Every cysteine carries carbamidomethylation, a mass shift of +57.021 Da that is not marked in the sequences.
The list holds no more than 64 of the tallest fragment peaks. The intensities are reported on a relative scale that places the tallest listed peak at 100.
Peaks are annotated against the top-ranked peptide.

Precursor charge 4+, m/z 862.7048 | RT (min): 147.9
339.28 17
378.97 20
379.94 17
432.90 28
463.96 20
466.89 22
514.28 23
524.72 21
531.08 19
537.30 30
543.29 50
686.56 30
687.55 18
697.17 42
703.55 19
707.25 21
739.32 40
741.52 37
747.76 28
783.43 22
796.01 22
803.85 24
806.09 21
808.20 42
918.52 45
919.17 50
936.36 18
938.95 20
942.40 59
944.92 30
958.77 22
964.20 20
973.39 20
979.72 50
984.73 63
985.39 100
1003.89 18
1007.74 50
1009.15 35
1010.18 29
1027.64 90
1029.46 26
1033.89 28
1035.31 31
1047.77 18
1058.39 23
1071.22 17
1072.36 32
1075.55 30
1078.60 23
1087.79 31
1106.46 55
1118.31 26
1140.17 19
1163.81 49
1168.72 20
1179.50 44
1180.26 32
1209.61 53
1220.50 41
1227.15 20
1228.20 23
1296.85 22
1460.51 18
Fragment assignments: 514.28 [y5], 697.17 [y13++], 796.01 [y15++], 979.72 [y20++], 1029.46 [y21++], 686.56 [y21+++], 918.52 [y27+++], 942.40 [y28+++], 985.39 [y29+++], 1009.15 [y30+++], 1078.60 [y10-H2O], 936.36 [b9-H2O or y28-H2O+++]
Putative peptide: MGYAAEAPYDAIHVGAAAPVVPQALIDQLKPGGR at M+1 [about even]; alternatively MGYAAEAPYDAIHVGAAAPVVPQALIDQ[Deamidated]LKPGGR [less likely]

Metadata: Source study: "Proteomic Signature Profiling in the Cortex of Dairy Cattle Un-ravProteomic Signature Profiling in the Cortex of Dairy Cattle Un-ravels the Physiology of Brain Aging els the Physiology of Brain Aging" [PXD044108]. Species sampled: Bos taurus. Conditions of this sample: material: brain cortex; health: healthy; treatment: adult (7-12 years). Proteins were cut into peptides with trypsin. For these measurements the instrument was LTQ Orbitrap and fragmentation was done by CID. Fragment masses are of low resolution, good to about 0.5 m/z.